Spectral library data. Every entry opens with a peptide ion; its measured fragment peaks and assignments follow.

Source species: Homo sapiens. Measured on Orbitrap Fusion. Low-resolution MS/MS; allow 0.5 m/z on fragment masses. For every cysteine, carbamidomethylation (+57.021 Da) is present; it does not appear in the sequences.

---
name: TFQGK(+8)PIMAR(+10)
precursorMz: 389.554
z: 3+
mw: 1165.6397
mz: [110.06, 120.06, 121.11, 122.14, 127.08, 129.07, 130.11, 136.12, 137.11, 140.12, 155.08, 157.06, 158.09, 159.06, 165.04, 167.05, 168.09, 169.12, 173.07, 176.08, 177.07, 183.14, 184.19, 185.09, 186.03, 187.09, 194.11, 197.10, 201.11, 203.11, 211.09, 212.09, 215.17, 217.17, 221.08, 222.09, 235.07, 238.11, 246.34, 252.11, 256.11, 272.13, 274.09, 296.17, 299.17, 304.03, 309.19, 314.15, 315.16, 342.12, 369.16, 387.20, 395.29, 427.31, 450.59, 492.34, 500.26, 579.37, 597.38, 598.32, 599.34, 700.33, 701.42, 790.46]
intensity: [31, 100, 13, 10, 6, 20, 13, 15, 84, 9, 9, 10, 7, 11, 11, 11, 15, 11, 37, 12, 10, 20, 6, 52, 11, 8, 10, 8, 8, 6, 16, 8, 7, 7, 64, 8, 12, 8, 7, 10, 8, 18, 6, 7, 8, 9, 10, 18, 12, 6, 11, 26, 8, 15, 8, 7, 15, 35, 79, 23, 9, 9, 7, 13]
assignment: [null, "immonium F", null, null, null, null, null, null, null, null, null, null, null, null, null, null, "y1-NH3", null, null, null, null, null, null, "y1", null, null, "y3^2", null, null, null, null, null, null, null, "a2", null, null, "y2-H2O", null, null, "y2", null, null, null, "y5^2", null, null, null, null, null, "y3-H2O", "y3", null, null, null, null, "y4", null, "y5", "y5 13C", null, null, null, "y7"]
Est. probability: 99%

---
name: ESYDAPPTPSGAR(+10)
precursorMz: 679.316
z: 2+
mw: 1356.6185
mz: [120.14, 129.09, 136.12, 137.11, 155.07, 159.05, 171.05, 173.05, 185.10, 187.09, 191.12, 199.04, 201.06, 212.09, 217.10, 223.12, 228.12, 240.06, 241.03, 249.15, 251.07, 279.16, 296.10, 316.13, 322.20, 348.24, 350.15, 362.11, 366.09, 396.76, 420.21, 431.13, 434.20, 477.16, 478.13, 495.20, 497.31, 508.01, 562.42, 563.39, 620.28, 626.44, 628.39, 695.36, 696.33, 709.56, 710.40, 748.35, 749.32, 774.41, 791.49, 792.38, 793.38, 806.25, 863.42, 864.43, 876.35, 877.38, 887.40, 978.45, 1013.44, 1014.40, 1141.48, 1142.51]
intensity: [11, 14, 40, 11, 6, 6, 5, 5, 8, 7, 7, 8, 5, 6, 6, 8, 10, 8, 5, 8, 5, 12, 6, 5, 7, 7, 7, 7, 8, 49, 5, 8, 5, 10, 5, 5, 16, 5, 5, 5, 6, 6, 5, 33, 9, 5, 6, 7, 6, 10, 10, 100, 35, 5, 20, 8, 6, 6, 7, 12, 6, 6, 5, 5]
assignment: [null, null, "immonium Y", null, null, null, null, null, "y1", null, null, "b2-H2O", null, null, "b2", null, null, null, null, null, null, null, "y3-NH3", null, null, "y7^2", null, "b3-H2O", null, "y8^2", null, null, null, "b4-H2O", null, "b4", "y5", null, null, null, null, null, null, "y7", "y7 13C", null, null, null, null, "y8-H2O", null, "y8", "y8 13C", null, "y9", "y9 13C", null, null, null, "y10", null, null, "y11", null]
Est. probability: 99%

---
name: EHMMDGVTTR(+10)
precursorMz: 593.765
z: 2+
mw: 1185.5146
mz: [110.06, 120.13, 129.12, 130.12, 136.07, 137.09, 157.05, 166.01, 167.03, 173.10, 175.09, 176.05, 185.14, 187.07, 191.10, 193.06, 194.13, 221.09, 222.07, 226.09, 239.08, 241.05, 249.02, 250.01, 267.08, 268.05, 269.04, 285.04, 286.13, 352.06, 355.00, 358.32, 369.15, 380.14, 387.12, 398.18, 435.20, 484.47, 486.13, 499.23, 520.12, 525.31, 529.46, 542.36, 543.31, 544.24, 546.32, 565.23, 570.75, 584.78, 636.33, 657.37, 658.38, 659.38, 771.30, 789.30, 790.31, 902.41, 919.54, 920.35, 921.38, 966.35, 967.44, 998.47]
intensity: [39, 21, 10, 6, 7, 23, 7, 12, 6, 11, 7, 10, 27, 6, 6, 8, 8, 47, 6, 7, 10, 6, 91, 25, 71, 15, 10, 8, 7, 6, 9, 6, 8, 22, 12, 25, 8, 6, 10, 6, 8, 8, 24, 6, 80, 16, 8, 6, 9, 8, 7, 6, 36, 11, 8, 73, 30, 6, 11, 100, 37, 6, 7, 8]
assignment: ["immonium H", null, null, null, null, null, null, null, null, null, null, null, "y1", null, null, null, null, null, null, null, "a2", null, "b2-H2O", null, "b2", null, null, null, "y2", null, null, null, "y3-H2O", "b3-H2O", "y3", "b3", null, null, null, null, null, "y5-H2O", "y9^2", null, "y5", "y5 13C", null, null, null, "precursor-H2O^2", null, null, "y6", "y6 13C", "y7-H2O", "y7", "y7 13C", "y8-H2O", null, "y8", "y8 13C", null, null, null]
Est. probability: 99%